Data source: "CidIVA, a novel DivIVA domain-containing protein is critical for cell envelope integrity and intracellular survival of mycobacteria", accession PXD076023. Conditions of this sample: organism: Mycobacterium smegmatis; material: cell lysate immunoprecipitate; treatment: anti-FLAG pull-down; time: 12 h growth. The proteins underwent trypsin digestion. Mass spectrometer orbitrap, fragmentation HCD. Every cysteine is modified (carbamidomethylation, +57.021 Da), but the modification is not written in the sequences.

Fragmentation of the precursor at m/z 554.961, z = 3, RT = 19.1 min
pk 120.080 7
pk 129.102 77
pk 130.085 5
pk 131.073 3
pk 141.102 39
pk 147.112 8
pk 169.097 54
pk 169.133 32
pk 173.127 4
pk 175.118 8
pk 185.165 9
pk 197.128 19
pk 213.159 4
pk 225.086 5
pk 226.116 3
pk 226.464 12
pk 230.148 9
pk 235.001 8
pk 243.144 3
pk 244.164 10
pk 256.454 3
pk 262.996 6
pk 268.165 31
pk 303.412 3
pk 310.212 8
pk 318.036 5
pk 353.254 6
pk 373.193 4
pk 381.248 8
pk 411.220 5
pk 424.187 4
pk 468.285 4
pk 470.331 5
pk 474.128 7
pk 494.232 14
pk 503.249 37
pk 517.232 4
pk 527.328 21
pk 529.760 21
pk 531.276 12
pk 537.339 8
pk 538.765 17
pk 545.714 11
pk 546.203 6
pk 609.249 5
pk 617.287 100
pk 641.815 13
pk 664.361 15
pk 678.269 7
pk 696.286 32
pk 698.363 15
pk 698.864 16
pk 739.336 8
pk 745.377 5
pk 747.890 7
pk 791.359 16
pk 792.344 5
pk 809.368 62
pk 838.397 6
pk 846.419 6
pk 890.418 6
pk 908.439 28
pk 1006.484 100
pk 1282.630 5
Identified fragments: y1 +R (175.118) | y10 (1282.630) | y10^2 (641.815) | y11^2 +L (698.363) | y12^2 +V (747.890) | b2 +PA (169.097) | b3 +V (268.165) | b4 +L (381.248) | b5 +S (468.285) | a2 (141.102) | a4 (353.254) | y11^2 M+1 (698.864)
Proposed sequence: PAVLSDHNWLINQR
Estimated probability: 45%
Competing matches: something unlisted, 55%